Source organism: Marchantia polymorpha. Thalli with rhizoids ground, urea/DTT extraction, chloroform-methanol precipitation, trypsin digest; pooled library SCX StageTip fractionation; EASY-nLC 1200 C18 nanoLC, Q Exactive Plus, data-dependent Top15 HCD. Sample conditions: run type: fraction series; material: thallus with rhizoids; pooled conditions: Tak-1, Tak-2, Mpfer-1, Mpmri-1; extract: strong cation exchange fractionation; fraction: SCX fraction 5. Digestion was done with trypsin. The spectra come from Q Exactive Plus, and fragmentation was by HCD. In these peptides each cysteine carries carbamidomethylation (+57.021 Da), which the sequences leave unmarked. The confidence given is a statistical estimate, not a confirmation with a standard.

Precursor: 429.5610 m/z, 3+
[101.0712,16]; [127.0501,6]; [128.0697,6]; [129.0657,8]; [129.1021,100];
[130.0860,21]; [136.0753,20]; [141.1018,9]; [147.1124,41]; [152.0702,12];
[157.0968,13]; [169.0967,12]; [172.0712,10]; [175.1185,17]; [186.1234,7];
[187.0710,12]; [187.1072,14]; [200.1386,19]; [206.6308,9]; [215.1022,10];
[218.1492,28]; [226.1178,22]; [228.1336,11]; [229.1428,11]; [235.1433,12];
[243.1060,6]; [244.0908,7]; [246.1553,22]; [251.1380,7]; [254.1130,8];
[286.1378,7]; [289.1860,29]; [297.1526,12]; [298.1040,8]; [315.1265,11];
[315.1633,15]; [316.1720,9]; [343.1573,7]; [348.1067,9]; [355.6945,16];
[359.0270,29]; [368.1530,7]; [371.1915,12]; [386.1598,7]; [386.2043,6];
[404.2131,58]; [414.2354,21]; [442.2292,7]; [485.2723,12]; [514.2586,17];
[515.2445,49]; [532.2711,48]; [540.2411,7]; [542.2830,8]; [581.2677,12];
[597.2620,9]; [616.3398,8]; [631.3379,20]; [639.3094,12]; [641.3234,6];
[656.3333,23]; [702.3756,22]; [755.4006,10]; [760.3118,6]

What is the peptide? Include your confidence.
AKDVAGNVQDAAK [0.99]

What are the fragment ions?
101.0712 → Q immonium
129.0657 → AG internal
129.1021 → y1-18
130.0860 → y1-17
147.1124 → y1
172.0712 → GN internal
187.0710 → DA internal
187.1072 → DV-28 internal
200.1386 → b2
215.1022 → DV internal
218.1492 → y2
228.1336 → VQ internal
243.1060 → AGN internal
244.0908 → QD internal
286.1378 → DVA internal
289.1860 → y3
297.1526 → b3-18
315.1265 → QDA internal
315.1633 → b3
316.1720 → y6^2
343.1573 → VQD internal
386.2043 → y4-18
404.2131 → y4
414.2354 → b4
442.2292 → b9^2
485.2723 → b5
514.2586 → y5-18
515.2445 → y5-17
532.2711 → y5
631.3379 → y6
639.3094 → b7-17
656.3333 → b7
755.4006 → b8